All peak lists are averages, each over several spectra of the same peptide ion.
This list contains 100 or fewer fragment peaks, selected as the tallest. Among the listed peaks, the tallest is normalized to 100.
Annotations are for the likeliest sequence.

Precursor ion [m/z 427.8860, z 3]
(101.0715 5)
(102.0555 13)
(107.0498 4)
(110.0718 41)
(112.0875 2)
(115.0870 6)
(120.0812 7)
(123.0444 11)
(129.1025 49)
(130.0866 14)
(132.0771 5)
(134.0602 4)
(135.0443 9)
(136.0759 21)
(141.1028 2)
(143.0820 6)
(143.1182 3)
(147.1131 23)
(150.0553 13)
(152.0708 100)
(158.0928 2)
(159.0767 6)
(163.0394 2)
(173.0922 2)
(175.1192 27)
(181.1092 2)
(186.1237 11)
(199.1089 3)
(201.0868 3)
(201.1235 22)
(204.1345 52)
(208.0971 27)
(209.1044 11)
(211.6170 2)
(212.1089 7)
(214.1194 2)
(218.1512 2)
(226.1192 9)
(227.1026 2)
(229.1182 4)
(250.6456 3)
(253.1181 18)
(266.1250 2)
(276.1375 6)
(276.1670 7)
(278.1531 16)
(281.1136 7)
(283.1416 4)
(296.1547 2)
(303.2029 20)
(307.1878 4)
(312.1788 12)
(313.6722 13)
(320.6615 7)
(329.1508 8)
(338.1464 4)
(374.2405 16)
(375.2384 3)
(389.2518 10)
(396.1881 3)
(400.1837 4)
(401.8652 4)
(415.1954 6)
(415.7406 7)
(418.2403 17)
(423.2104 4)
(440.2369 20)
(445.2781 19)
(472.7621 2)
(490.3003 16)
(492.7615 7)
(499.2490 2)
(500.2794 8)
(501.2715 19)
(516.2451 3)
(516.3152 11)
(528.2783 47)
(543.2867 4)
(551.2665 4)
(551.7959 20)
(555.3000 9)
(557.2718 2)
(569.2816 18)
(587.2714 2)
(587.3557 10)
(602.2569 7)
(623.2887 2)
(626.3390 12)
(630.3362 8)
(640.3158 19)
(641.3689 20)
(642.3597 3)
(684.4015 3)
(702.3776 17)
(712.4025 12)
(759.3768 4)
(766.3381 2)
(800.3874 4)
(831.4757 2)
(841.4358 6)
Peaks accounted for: y1+ +K (147.1131), y2+ +G (204.1345), y3+ +V (303.2029), y4+ +A (374.2405), y5+ +A (445.2781), y6+ +A (516.3152), y7+ +A (587.3557), y8+ +D (702.3776), y9++ +K (415.7406), y10++ +N (472.7621), y11++ +G (501.2715), y12++ +T (551.7959), b2+ +Y[Oxidation]T (281.1136), b7+ (766.3381), y1-H2O+ (129.1025), y1-NH3+ (130.0866), y2-H2O+ (186.1237), y11-NH3++ (492.7615), y12-NH3++ (543.2867), a1+ (152.0708), a2+ (253.1181), internal AAA (214.1194), internal DAAA (329.1508), internal GNKD (415.1954), Imm-Y (136.0759), y4+ M+1 (375.2384)
Best hit: Y[Oxidation]TGNKDAAAAVGK - 99%
Modified residues: oxidation on Y1
Elemental formula: C54H88N16O20
Source protein: Large ribosomal subunit protein uL18 (rplR, P0C018)
Position in protein: 64-76
Taxon: Escherichia coli
Stretches of unproven order: none

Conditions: The sample comes from Escherichia coli. The spectra were recorded with HCD fragmentation.